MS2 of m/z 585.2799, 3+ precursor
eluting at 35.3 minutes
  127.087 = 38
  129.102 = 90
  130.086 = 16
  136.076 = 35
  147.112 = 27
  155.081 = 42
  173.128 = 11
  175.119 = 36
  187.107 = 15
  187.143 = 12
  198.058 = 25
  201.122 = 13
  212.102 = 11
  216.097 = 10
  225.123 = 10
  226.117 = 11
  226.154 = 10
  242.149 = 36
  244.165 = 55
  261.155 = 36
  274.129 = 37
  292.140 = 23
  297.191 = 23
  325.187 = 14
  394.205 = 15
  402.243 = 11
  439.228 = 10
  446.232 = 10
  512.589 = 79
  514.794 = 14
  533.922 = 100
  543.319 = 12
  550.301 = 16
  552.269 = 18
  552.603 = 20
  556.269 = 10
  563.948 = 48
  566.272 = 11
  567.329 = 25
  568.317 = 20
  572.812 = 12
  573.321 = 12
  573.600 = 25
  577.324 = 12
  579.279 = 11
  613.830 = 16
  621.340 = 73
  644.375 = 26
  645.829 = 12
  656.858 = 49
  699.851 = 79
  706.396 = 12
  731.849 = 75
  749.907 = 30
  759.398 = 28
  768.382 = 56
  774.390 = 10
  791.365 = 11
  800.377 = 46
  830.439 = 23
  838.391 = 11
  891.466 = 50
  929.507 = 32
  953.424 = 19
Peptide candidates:
1) GPHGDM(ox)DRLDLEINR (99%)
Modifications: oxidation on M6
Molecular formula: C71H116N24O26S
Calculated mass: 1752.8213 Da
Intensity explained: 40%
Cleavages seen: 9 of 14
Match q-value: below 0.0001
Source protein: Microtubule-actin cross-linking factor 1 (A0A7M7Q4I4)
Protein positions: 1156-1170
Neutral mass: 1752.818 Da
Order taken from the database: G4-D5, M6-D7, R8-L9, L11-E12, I13-N14
Labelled peaks:
y13^3	533.92
y12-CH4SO^2	699.85
y12^2	731.85
y13-CH4SO^2	768.38
p-CH4SO^3	563.95
y13^2	800.38
b2	155.08
a2	127.09
b3-H2O	274.13
y1	175.12
y6	759.40
y5	644.38
b3	292.14
y10-CH4SO^2	613.83
y8^2	514.79
y10^2	645.83
y14^3	566.27
y3	402.24
p-H2O^3	579.28

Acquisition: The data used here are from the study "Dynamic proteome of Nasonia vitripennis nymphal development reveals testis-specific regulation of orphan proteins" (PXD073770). The material is from Nasonia vitripennis. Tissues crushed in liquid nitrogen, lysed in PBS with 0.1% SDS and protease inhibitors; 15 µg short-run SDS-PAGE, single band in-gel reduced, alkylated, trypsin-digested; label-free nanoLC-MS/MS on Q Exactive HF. Protein cleavage by trypsin. The experiment used Q Exactive HF as its mass spectrometer.